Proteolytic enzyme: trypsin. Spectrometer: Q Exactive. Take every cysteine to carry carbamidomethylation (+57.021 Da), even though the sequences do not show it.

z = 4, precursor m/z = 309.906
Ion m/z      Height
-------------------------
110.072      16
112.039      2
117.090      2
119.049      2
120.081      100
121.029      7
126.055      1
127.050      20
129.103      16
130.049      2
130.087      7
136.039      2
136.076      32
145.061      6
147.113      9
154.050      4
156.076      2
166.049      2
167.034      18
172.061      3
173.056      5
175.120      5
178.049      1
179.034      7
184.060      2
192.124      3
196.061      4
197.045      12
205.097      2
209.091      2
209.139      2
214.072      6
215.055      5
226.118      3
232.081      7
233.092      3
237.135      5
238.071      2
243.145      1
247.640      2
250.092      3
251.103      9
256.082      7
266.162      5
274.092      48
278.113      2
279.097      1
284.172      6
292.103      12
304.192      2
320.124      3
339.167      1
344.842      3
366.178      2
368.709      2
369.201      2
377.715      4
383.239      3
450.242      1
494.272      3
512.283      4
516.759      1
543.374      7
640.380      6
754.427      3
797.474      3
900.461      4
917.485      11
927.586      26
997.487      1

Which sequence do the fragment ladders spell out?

A precursor at m/z 309.906 with charge 4+ means a neutral mass of 1235.595 Da.

y-ion series, C-terminus onward, starting at 19.018 (water plus a proton):
y1 147.113: +128.095 = K
y2 284.172: +137.059 = H
y3 383.239: +99.067 = V
y4 512.283: +129.044 = E
y5 640.380: +128.097 = K
y6 754.427: +114.047 = N
y7 917.485: +163.058 = Y
The whole peptide (MH+) lies 319.12 above the last y ion, matching a gap, not read here

b series, reading in from the N-terminus, initial value a proton (1.007):
b2 205.097: +204.090 = a gap that may be F + G (this step gives no order)
b3 320.124: +115.027 = D

What the steps support is <204.090>DYNKEVHK; they leave the rest open.

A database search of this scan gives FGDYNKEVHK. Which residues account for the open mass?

FG accounts for the 204.090 gap (calc. 204.090).
The whole peptide comes to 1235.593 Da, against 1235.595 measured.

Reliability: confident, 99%
Peak identities:
m/z 110.072: Imm-H
m/z 120.081: Imm-F
m/z 129.103: y1-H2O
m/z 130.087: y1-NH3
m/z 136.076: Imm-Y
m/z 145.061: int(GD-CO)
m/z 147.113: y1
m/z 173.056: int(GD)
m/z 192.124: y3²⁺
m/z 205.097: b2
m/z 209.139: int(VH-CO)
m/z 237.135: int(VH)
m/z 243.145: int(NK)
m/z 247.640: y4-H2O²⁺
m/z 251.103: int(DY-CO)
m/z 266.162: y2-H2O
m/z 278.113: int(YN)
m/z 279.097: int(DY)
m/z 284.172: y2
m/z 320.124: b3
m/z 344.842: y8³⁺
m/z 366.178: int(EVH)
m/z 368.709: y6-H2O²⁺
m/z 369.201: y6-NH3²⁺
m/z 377.715: y6²⁺
m/z 383.239: y3
m/z 450.242: y7-H2O²⁺
m/z 494.272: y4-H2O
m/z 512.283: y4
m/z 516.759: y8²⁺
m/z 640.380: y5
m/z 754.427: y6
m/z 900.461: y7-NH3
m/z 917.485: y7